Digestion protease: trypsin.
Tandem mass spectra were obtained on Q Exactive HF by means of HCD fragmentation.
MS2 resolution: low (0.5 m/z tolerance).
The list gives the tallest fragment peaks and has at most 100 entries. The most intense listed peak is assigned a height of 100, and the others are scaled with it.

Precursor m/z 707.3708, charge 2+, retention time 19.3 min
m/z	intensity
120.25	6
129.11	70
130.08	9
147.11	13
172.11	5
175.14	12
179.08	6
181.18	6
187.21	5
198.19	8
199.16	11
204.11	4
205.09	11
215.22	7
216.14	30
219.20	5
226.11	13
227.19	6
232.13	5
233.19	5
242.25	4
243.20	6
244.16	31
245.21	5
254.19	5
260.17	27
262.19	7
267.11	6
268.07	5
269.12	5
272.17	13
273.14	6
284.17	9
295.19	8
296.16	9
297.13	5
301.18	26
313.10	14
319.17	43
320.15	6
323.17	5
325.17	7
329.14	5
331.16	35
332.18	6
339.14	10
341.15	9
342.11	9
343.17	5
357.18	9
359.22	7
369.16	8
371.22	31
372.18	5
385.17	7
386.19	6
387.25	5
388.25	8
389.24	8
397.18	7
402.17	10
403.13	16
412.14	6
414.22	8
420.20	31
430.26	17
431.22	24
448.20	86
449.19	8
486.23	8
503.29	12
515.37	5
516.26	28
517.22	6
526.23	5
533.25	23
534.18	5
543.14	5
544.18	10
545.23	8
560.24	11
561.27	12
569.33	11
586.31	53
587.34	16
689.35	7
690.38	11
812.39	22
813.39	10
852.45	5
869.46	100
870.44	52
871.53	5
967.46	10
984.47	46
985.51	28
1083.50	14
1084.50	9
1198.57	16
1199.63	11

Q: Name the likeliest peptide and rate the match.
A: SKDAPSWDPVALK, 90%; or SKDAPSWPDVALK, 5%
The order of two neighbouring residues is in doubt.

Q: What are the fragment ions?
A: y(1)+ +K (147.11), y(2)+ +L (260.17), y(4)+ +VA (430.26), y(11)+ (1198.57), b(2)+ +SK (216.14), b(4)+ +DA (402.17), b(6)+ +PS (586.31), b(9)+ +WDP (984.47), y(1)-H2O+ (129.11), y(2)-H2O+ (242.25), y(2)-NH3+ (243.20), b(2)-H2O+ (198.19), b(2)-NH3+ (199.16), b(3)-H2O+ (313.10), b(4)-NH3+ (385.17), b(8)-H2O+ (869.46), b(9)-NH3+ (967.46), b(3)+ or y(3)+ (331.16), b(10)+ or y(10)+ (1083.50), b(6)+ M+1 (587.34), b(8)-H2O+ M+1 (870.44), b(9)+ M+1 (985.51), y(11)+ M+1 (1199.63)